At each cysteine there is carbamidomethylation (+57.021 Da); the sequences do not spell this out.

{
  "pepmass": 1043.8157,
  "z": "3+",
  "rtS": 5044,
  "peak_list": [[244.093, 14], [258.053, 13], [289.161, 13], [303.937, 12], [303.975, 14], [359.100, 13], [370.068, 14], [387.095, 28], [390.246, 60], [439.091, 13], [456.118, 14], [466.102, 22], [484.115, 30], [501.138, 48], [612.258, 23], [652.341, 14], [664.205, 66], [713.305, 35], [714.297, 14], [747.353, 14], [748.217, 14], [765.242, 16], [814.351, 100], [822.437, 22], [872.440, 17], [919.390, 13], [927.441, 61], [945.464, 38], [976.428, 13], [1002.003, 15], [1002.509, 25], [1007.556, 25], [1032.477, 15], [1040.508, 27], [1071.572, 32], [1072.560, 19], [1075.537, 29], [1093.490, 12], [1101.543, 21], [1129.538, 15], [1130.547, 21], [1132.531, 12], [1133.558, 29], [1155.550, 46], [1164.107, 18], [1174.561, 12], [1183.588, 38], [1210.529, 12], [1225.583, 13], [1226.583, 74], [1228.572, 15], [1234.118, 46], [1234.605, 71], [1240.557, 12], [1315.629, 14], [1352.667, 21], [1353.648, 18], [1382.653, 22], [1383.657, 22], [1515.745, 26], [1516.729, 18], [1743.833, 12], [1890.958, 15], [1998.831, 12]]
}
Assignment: LFCSGTVSSATFLESCGVADLITTCYGGR
Est. probability: 0.90
Mods: only the fixed ones
Elemental formula: C133H209N35O46S3
Calculated mass: 3128.4253 Da
Precursor mass error: -0.0 ppm
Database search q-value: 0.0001
Source protein: Glycerol-3-phosphate dehydrogenase [NAD(+)], cytoplasmic (Gpd1, P13707)
Residues: 241-269
Organism: Mus musculus
Order taken from the database: L1-C16, G17-V18, C25-Y26, G27-R29
Marked peaks:
289.161	y_3
612.258	y_5
713.305	y_6
814.351	y_7
927.441	y_8
1040.508	y_9
1155.550	y_10
1226.583	y_11
1382.653	y_13
747.353	b_7-H2O
1093.490	b_11-H2O
1240.557	b_12-H2O
1353.648	b_13-H2O
1383.657	y_13 isotope

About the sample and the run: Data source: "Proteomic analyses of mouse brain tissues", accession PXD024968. Organism(s): Mus musculus. Proteolysis: trypsin. MS/MS on Q Exactive HF, fragmentation by HCD.